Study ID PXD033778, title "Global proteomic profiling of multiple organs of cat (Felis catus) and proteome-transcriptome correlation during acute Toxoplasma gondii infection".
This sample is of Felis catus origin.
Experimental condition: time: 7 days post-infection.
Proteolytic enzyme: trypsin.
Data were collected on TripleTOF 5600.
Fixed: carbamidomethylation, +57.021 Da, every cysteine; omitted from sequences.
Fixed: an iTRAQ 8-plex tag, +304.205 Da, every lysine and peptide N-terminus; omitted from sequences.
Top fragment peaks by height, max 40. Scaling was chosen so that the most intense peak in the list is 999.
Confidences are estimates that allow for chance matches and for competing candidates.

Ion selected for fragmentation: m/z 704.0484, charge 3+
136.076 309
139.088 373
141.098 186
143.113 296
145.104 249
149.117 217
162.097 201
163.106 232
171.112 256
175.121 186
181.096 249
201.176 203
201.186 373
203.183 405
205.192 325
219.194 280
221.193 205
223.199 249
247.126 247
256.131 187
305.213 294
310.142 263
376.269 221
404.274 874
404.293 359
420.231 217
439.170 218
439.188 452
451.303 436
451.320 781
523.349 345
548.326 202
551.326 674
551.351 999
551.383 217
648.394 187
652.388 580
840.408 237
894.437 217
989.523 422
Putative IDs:
1. VFPPDEIEQVSNK, probability 0.90
Modifications: only the fixed ones
Calculated monoisotopic mass: 2109.1567 Da
Precursor mass error: -15.8 ppm
Share of listed intensity explained: 35%
Bond coverage: 6 of 12
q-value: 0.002
Protein match: Mitochondrial carrier 1 (MTCH1, A0ABI7Z5P4)
Order not fixed by the main ion series: P4-E6, I7-V10, S11-N12
Fragment assignments: {"y1": 451.320, "y3": 652.388, "b1": 404.274, "b2": 551.351, "b3": 648.394, "b6": 989.523, "y2-NH3": 548.326, "a2": 523.349, "whole tag": 305.213}